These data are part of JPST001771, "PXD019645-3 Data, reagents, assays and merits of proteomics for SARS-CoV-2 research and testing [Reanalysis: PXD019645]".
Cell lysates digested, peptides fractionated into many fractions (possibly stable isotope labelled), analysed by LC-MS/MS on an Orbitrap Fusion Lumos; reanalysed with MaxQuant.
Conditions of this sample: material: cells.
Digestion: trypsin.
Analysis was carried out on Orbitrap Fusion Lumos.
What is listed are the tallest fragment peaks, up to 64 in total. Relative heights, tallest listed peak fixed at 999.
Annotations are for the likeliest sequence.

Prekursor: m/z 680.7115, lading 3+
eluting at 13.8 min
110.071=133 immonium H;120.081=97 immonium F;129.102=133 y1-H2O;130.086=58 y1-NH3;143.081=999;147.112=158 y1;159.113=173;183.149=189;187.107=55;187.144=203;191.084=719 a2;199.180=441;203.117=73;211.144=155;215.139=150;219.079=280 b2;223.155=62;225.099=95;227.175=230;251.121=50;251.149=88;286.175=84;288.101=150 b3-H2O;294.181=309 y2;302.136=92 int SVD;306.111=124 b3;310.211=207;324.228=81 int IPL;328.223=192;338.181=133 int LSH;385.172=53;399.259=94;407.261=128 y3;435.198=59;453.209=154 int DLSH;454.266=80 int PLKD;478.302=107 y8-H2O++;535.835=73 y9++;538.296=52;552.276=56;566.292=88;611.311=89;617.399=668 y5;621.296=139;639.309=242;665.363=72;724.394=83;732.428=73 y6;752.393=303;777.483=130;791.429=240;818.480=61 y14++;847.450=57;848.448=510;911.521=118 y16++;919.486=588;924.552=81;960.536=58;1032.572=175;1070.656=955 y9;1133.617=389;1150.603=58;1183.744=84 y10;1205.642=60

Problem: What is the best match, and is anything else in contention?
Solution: {"SMSVDLSHIPLKDPLLFK": "99%"}